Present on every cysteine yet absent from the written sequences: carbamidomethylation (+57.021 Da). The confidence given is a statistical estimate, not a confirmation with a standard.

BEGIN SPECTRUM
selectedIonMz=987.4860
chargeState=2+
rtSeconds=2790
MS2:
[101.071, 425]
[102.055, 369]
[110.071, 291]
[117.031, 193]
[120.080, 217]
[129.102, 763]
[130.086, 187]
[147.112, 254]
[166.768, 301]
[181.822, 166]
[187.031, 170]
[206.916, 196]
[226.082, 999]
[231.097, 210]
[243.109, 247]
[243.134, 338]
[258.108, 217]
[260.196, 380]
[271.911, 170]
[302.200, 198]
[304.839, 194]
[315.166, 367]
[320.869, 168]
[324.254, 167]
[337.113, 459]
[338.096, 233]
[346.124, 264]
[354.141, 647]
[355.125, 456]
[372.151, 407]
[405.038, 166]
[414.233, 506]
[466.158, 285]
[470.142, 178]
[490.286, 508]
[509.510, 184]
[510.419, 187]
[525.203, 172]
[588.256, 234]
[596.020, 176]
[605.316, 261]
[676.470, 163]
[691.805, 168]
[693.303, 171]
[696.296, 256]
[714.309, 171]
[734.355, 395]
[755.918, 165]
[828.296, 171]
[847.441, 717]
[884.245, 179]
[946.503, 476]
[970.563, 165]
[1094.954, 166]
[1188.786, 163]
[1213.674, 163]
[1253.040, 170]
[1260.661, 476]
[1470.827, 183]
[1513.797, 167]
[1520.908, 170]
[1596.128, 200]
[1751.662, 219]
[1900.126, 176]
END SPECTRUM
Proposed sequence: ENQENVSNLVIEDTELK 0.99
Theoretical neutral mass: 1972.9589 Da; Intensity explained: 52%; Backbone bonds with an ion: 9 of 16; Protein match: Adenylyl cyclase-associated protein 1 (CAP1, Q01518); Location: 332-348; Species: Homo sapiens; Measured neutral mass: 1972.957 Da; Order not fixed by the main ion series: E1-Q3, E4-V6, S7-L9, T14-E15
What each peak is: 226.082 b2-H2O; 129.102 y1-H2O; 847.441 y7; 354.141 b3-H2O; 490.286 y4; 414.233 int. VSNL; 946.503 y8; 1260.661 y11; 355.125 b3-NH3; 101.071 imm Q; 372.151 b3; 734.355 y6; 260.196 y2; 102.055 a1; 315.166 int. SNL; 346.124 int. EDT; 605.316 y5; 696.296 b6-H2O; 147.112 y1; 130.086 y1-NH3; 714.309 b6

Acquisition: Sample from Homo sapiens. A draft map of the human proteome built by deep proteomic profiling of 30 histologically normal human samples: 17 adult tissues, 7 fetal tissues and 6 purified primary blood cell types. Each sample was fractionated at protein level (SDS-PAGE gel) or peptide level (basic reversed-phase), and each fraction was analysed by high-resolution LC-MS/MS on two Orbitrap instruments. Recorded for this sample: clinical group: histologically normal; time: adult; material: B cells; extract: basic reversed-phase peptide fractionation; method: basic reversed-phase fractionation, LTQ Orbitrap Velos; fraction: 15. Fragmentation was done with HCD.